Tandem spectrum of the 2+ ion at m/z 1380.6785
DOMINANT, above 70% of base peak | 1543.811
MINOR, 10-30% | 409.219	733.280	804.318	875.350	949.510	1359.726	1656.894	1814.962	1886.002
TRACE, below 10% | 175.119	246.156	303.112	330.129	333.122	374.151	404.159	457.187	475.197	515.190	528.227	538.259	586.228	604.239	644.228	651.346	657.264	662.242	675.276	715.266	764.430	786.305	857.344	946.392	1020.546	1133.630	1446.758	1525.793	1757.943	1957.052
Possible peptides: {"AAEETC(cam)AAAAGTLPSPELAGQIIEYAR": "99%"}
Mods: carbamidomethylation on C6 | Elemental formula: C118H190N32O42S | Calculated mass: 2759.3436 Da | Mass error: -0.4 ppm | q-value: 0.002 | From protein: 26S proteasome non-ATPase regulatory subunit 8 (LOC118267800, A0A2H1WAV7) | Protein's organism: Spodoptera frugiperda | Termini: one end was not made by the enzyme
Peak labels: y1 175.119 | y2 246.156 | y3 409.219 | y4 538.259 | y5 651.346 | y6 764.430 | y8 949.510 | y9 1020.546 | y10 1133.630 | y12 1359.726 | y13 1446.758 | y14 1543.811 | y15 1656.894 | y16 1757.943 | y17 1814.962 | y18 1886.002 | y19 1957.052 | b6 662.242 | b7 733.280 | b8 804.318 | b9 875.350 | b10 946.392 | y14-H2O 1525.793 | b6-H2O 644.228 | b7-H2O 715.266 | b8-H2O 786.305 | b9-H2O 857.344 | internal C(cam)AA 303.112 | internal AEE 330.129 | internal TC(cam)A 333.122 | internal C(cam)AAA 374.151 | internal TC(cam)AA 404.159

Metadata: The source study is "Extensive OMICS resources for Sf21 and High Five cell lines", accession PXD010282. Organisms in this study: Spodoptera frugiperda and Trichoplusia ni. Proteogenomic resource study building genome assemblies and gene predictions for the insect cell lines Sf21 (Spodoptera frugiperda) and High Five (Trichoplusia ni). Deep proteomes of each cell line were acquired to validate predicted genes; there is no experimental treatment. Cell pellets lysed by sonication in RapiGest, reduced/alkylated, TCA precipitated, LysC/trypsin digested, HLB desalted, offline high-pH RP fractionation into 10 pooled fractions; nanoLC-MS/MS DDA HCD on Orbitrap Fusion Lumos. The sample: strain: Sf21; material: cells; extract: tryptic peptides, high pH reversed-phase prefractionated; method: MaxQuant Andromeda peak list, HCD FTMS. The proteins underwent trypsin digestion. Fragments with a clear isotope pattern were recalculated as singly charged ions.